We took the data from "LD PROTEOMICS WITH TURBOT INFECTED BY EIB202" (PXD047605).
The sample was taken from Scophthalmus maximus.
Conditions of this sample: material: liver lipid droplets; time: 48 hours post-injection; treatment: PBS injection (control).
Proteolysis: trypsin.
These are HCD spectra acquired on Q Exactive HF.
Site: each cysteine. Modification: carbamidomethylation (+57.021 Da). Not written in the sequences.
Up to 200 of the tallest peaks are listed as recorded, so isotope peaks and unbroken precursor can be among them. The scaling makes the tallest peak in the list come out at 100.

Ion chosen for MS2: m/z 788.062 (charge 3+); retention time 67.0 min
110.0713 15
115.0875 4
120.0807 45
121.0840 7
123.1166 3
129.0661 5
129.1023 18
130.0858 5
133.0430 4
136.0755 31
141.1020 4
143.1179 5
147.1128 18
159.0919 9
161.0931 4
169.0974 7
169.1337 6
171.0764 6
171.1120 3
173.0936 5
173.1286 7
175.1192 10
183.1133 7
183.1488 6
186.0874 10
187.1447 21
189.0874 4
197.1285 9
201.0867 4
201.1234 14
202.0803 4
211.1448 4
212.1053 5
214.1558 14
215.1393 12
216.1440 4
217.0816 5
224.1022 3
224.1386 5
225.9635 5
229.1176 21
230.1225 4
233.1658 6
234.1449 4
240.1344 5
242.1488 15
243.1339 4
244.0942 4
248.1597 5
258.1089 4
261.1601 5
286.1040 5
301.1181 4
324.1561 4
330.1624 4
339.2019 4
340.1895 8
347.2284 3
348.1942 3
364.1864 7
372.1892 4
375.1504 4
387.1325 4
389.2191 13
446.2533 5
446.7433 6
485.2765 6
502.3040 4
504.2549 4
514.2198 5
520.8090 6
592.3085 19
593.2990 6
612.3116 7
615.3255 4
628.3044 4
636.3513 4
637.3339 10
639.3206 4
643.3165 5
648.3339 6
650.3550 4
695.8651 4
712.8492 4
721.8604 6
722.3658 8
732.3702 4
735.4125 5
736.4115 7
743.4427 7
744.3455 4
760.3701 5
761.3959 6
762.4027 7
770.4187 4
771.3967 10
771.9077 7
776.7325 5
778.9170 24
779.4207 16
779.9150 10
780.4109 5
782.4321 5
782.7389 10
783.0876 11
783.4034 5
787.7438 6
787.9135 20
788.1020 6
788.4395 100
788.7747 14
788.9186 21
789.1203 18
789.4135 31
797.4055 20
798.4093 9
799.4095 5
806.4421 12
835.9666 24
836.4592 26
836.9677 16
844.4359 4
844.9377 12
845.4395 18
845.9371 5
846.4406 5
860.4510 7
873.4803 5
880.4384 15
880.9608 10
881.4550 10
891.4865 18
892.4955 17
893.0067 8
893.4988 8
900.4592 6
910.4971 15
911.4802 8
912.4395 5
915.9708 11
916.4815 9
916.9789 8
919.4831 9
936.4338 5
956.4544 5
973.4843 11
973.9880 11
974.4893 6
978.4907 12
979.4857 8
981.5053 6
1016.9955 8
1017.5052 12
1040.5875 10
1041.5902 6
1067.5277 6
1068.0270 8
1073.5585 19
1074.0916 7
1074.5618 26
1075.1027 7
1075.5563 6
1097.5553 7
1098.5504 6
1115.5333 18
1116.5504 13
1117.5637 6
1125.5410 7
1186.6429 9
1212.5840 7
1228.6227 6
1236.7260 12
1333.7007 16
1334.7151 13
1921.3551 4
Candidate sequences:
  LDTSDAAFVDVIHTDGLPFNSK (prob. 90%)
Intensity explained: 25% | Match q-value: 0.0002 | Measured neutral mass: 2361.164 Da
Assigned peaks:
110.07,imm. H
120.08,imm. F
121.08,imm. F iso1
129.10,y(1)-H2O
130.09,y(1)-NH3
147.11,y(1)
201.12,a(2)
229.12,b(2)
230.12,b(2) iso1
234.14,y(2)
258.11,int(DAA)
330.16,b(3)
375.15,int(TSDA)
514.22,b(5)-H2O
592.31,y(5)
712.85,y(13)-H2O++
721.86,y(13)++
722.37,y(13)++ iso1
762.40,y(7)
771.40,y(14)++
844.94,y(15)++
845.44,y(15)++ iso1
845.94,y(15)++ iso2
846.44,y(15)++ iso3
880.44,y(16)++
915.97,y(17)++
973.48,y(18)++
973.99,y(18)++ iso1
974.49,y(18)++ iso2
978.49,y(9)
979.49,y(9) iso1
1017.00,y(19)++
1017.51,y(19)++ iso1
1067.53,y(20)++
1068.03,y(20)++ iso1
1097.56,y(10)-H2O
1098.55,y(10)-H2O iso1
1115.53,y(10)
1228.62,y(11)
Likely interfering peptide: QLFLYLSAEYVTK (2+), giving b(2) 242.15, y(2) 248.16, y(3) 347.23, b(3) 389.22, b(4) 502.30, y(7) 797.41, y(11) 1333.70